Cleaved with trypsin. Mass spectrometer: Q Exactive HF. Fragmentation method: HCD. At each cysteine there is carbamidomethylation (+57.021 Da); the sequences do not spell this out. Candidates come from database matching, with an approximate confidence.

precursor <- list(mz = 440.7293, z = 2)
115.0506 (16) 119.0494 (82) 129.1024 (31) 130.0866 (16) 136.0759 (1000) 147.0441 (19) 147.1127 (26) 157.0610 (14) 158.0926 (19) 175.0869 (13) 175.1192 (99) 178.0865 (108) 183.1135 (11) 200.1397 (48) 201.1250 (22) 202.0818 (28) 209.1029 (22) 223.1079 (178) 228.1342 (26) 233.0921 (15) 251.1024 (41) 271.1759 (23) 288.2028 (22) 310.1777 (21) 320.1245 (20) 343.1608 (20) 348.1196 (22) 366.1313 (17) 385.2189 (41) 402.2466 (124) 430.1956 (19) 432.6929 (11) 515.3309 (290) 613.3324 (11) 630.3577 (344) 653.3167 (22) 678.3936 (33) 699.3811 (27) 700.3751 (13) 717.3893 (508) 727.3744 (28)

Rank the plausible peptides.
YSDINIR (confident, 99%)

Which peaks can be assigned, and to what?
136.0759 [immonium Y] | 158.0926 [y1-NH3] | 175.1192 [y1] | 200.1397 [internal IN-CO] | 223.1079 [a2] | 228.1342 [internal IN] | 233.0921 [b2-H2O] | 251.1024 [b2] | 271.1759 [y2-NH3] | 288.2028 [y2] | 343.1608 [internal DIN] | 348.1196 [b3-H2O] | 366.1313 [b3] | 385.2189 [y3-NH3] | 402.2466 [y3] | 430.1956 [internal SDIN] | 515.3309 [y4] | 613.3324 [y5-NH3] | 630.3577 [y5] | 699.3811 [y6-H2O] | 717.3893 [y6]

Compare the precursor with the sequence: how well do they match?
Calculated m/z 440.7298 implies an error of -1.1 ppm.

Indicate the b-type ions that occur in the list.
b2 and b3.